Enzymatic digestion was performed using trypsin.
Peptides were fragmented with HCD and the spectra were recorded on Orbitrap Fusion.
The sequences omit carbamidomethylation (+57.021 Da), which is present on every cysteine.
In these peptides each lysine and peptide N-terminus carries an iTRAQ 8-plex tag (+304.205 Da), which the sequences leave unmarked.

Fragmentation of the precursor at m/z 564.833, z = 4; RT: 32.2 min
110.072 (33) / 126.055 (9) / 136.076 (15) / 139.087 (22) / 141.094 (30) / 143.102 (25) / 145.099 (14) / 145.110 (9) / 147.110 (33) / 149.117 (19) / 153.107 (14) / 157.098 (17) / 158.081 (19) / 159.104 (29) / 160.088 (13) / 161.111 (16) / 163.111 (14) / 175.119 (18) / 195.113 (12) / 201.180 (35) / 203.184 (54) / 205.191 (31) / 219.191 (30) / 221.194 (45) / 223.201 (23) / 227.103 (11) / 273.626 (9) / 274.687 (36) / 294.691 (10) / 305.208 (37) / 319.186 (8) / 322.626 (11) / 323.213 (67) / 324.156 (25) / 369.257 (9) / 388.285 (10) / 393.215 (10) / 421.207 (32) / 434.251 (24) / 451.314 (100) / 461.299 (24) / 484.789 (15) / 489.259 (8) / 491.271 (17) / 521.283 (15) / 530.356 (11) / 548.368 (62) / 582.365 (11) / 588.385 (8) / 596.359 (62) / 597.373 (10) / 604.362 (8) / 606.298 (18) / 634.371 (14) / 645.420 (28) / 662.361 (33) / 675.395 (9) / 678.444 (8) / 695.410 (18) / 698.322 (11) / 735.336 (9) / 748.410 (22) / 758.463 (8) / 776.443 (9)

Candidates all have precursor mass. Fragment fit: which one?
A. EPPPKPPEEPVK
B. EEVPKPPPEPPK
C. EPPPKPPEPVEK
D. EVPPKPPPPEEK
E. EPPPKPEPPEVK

EEVPKPPPEPPK, choice B.

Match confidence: firm
Labelled peaks: 274.687 (y2(2+)); 323.213 (y3(2+)); 324.156 (int. PPE); 421.207 (int. PPPE); 434.251 (b1); 451.314 (y1); 484.789 (y6(2+)); 530.356 (y2-H2O); 548.368 (y2); 596.359 (b5(2+)); 634.371 (a3); 645.420 (y3); 662.361 (b3); 758.463 (int. EVPK)